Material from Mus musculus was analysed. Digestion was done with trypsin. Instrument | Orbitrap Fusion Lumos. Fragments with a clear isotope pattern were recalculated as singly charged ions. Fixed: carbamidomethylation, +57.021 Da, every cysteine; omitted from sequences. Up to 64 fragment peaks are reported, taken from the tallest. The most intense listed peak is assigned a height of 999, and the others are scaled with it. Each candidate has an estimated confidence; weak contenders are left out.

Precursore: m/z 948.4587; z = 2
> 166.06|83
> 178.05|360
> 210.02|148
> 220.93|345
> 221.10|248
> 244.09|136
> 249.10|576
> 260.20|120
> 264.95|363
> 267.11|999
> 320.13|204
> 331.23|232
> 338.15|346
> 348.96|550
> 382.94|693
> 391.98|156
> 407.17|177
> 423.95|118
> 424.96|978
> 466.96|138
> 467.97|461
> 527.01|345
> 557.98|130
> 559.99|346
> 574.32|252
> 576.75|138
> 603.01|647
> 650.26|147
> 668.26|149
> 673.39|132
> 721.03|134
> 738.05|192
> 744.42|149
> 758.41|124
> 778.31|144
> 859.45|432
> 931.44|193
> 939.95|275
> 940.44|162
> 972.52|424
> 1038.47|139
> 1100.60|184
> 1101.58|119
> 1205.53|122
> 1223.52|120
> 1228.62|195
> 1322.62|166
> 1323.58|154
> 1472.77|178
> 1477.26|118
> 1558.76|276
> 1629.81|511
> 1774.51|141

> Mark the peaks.
260.20: y2
331.23: y3
574.32: y5
673.39: y6
744.42: y7
859.45: y8
972.52: y9
1100.60: y10
1558.76: y14
1629.81: y15
267.11: b2
338.15: b3
668.26: b6
576.75: b10^2+
1223.52: b11
1322.62: b12
249.10: b2-H2O
320.13: b3-H2O
407.17: b4-H2O
650.26: b6-H2O
778.31: b7-H2O
1205.53: b11-H2O
939.95: p-NH3^2+
244.09: internal NE

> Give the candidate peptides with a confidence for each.
EHASNEQQLDAVNEAIK (secure, 99%)

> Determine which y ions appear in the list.
y2, y3, y5, y6, y7, y8, y9, y10, y14 and y15.

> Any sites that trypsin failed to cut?
None present.

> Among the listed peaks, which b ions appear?
b2, b3, b6, b10, b11 and b12.